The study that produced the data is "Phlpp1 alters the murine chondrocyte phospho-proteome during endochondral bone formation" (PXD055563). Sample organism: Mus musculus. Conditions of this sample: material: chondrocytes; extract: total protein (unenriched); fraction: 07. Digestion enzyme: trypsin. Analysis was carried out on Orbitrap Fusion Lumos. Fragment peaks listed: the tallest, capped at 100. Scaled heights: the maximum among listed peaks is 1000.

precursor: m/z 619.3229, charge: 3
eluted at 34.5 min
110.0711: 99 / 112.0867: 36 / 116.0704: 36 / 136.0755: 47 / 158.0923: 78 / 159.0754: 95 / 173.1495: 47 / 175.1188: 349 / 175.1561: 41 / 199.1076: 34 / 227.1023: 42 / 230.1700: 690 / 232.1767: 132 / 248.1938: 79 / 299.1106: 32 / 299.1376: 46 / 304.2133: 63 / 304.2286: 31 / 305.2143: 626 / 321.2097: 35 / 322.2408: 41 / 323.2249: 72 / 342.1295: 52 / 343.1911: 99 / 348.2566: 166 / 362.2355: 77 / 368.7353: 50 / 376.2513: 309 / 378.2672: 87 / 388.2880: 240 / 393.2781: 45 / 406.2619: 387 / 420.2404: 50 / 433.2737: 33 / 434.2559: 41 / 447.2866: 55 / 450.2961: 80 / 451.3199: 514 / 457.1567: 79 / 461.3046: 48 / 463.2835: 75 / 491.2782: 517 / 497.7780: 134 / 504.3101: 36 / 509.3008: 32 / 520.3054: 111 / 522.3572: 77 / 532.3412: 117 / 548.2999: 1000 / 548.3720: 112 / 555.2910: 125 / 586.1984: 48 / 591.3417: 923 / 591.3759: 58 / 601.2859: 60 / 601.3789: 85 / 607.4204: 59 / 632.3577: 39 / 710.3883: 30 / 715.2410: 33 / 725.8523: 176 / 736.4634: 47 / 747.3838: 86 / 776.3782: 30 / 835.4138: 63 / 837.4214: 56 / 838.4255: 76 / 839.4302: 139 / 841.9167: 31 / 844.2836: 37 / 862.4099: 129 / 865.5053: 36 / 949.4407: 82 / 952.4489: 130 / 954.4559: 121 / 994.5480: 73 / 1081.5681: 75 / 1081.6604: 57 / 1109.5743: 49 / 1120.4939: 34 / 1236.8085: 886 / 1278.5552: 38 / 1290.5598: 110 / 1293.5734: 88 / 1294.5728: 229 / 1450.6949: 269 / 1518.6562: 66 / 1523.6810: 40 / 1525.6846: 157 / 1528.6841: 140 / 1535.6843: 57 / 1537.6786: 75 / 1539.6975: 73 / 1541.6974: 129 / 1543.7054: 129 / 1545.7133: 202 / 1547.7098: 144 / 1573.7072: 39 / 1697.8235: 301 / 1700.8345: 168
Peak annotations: 175.12 = y1 +R | 607.42 = y2 +K[TMTpro] | 304.21 = y2++ | 736.46 = y3 +E | 368.74 = y3++ | 865.51 = y4 +E | 994.55 = y5 +E | 497.78 = y5++ | 1109.57 = y6 +D | 555.29 = y6++ | 1450.69 = y9 +PED | 725.85 = y9++ | 406.26 = b1 +[TMTpro]-T | 632.36 = b3 +PE | 747.38 = b4 +D | 862.41 = b5 +D | 1120.49 = b7 +EE | 158.09 = y1-NH3 | 378.27 = a1 | 112.09 = immonium R-NH3 | 305.21 = intact tag
Peptide matches:
* [TMTpro]-TPEDDEEEK[TMTpro]R 99%
PTMs: a TMTpro tag on the N-terminus and a TMTpro tag on K9
Formula: C65[13C]14H128N16[15N]4O30
Precursor mass error: +0.7 ppm
Share of listed intensity explained: 21%
Bond coverage: 8 of 9
From protein: Mitochondrial inner membrane m-AAA protease component paraplegin (Spg7, Q3ULF4)
Organism: Mus musculus
Residues the ladder does not order: P2-E3